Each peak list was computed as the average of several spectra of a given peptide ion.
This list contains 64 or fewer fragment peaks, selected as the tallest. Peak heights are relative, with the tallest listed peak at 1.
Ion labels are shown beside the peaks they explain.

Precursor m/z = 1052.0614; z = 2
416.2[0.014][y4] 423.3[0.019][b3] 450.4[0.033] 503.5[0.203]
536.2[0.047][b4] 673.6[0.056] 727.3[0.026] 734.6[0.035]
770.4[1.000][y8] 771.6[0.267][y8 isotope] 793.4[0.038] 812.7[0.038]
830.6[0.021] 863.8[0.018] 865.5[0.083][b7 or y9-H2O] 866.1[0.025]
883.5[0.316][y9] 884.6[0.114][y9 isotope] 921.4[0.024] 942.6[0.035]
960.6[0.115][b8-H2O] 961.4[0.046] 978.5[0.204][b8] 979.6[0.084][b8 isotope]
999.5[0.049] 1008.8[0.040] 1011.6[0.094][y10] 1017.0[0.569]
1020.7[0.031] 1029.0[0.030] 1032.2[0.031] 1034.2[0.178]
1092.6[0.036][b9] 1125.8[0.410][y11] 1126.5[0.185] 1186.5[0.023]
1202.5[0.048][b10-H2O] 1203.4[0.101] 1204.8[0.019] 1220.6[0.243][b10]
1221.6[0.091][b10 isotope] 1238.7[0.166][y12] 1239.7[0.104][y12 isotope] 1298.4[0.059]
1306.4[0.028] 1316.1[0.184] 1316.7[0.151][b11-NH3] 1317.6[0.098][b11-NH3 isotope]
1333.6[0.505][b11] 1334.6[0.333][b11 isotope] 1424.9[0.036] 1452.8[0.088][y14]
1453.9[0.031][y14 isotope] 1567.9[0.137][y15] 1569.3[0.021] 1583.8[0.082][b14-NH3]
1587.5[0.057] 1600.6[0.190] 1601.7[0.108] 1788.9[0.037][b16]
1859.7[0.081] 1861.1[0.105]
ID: FM[+15.9949]QIDTLINQLPGISTAPK
ID confidence: high
Alternatives: none
Calculated mass: 2102.1082 Da; Matched intensity: 64%; Species: Schizosaccharomyces pombe

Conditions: Sampled organism(s): Schizosaccharomyces pombe. Which fragmentation method? CID. Low-resolution MS/MS; allow 0.5 m/z on fragment masses.